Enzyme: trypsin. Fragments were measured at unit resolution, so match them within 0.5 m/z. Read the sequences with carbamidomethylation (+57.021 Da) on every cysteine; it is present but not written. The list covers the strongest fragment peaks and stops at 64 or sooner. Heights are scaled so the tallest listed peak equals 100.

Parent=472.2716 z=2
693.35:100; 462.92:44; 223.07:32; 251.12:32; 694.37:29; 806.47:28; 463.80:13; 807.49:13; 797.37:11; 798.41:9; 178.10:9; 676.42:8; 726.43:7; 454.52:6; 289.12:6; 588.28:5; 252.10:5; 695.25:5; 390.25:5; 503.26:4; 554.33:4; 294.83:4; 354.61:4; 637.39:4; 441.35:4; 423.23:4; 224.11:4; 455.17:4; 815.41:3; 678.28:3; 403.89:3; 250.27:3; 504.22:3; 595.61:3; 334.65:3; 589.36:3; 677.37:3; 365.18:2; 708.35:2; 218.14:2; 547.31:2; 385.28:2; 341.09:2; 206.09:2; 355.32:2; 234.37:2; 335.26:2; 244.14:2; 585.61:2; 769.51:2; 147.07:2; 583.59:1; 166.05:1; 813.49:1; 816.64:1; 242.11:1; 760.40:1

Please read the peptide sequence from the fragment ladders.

The precursor ion at m/z 472.2716 carries charge 2+, so its neutral mass is 942.529 Da.

The y series is read from the C-terminus and starts from water plus a proton (19.018):
y1 147.07: +128.05 = K/Q
y2 218.14: +71.07 = A
y3 289.12: +70.98 = A
y4 390.25: +101.13 = T
y5 503.26: +113.01 = L/I
y 693.35: +190.09 = an unassigned stretch
y 806.47: +113.12 = L/I
The whole peptide (MH+) lies 137.07 above the last y ion, matching H

With a proton (1.007) as the starting point, the b ladder from the N-terminus reads:
b2 251.12: +250.11 = a gap that may be H + L/I, or S + Y (this step gives no order)
b 441.35: +190.23 = an unassigned stretch
b 554.33: +112.98 = L/I
b 726.43: +172.10 = a gap that may be A + T, or D + G (this step gives no order)
b 797.37: +70.94 = A
Spacing between the final b ion and MH+ minus water: 128.16 = K/Q

Together the steps give HL[gap 190.23]LTAA(K/Q), with each open stretch written as its mass. L = Leu or Ile.

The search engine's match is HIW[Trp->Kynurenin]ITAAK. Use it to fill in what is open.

The gap of 190.23 is W[Trp->Kynurenin], calculated 190.074.
Its calculated mass is 942.529 Da, and the precursor gives 942.529.

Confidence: 0.90
Fragment matches: y1 = 147.07; y2 = 218.14; y3 = 289.12; y4 = 390.25; y5 = 503.26; y6 = 693.35; y7 = 806.47; b2 = 251.12; b3 = 441.35; b4 = 554.33; b6 = 726.43; b7 = 797.37; y6-NH3 = 676.42; b3-H2O = 423.23; b5-H2O = 637.39; b6-H2O = 708.35; a2 = 223.07; parent-H2O++ = 462.92; y6-NH3 isotope = 677.37; y6 isotope = 694.37; y7 isotope = 807.49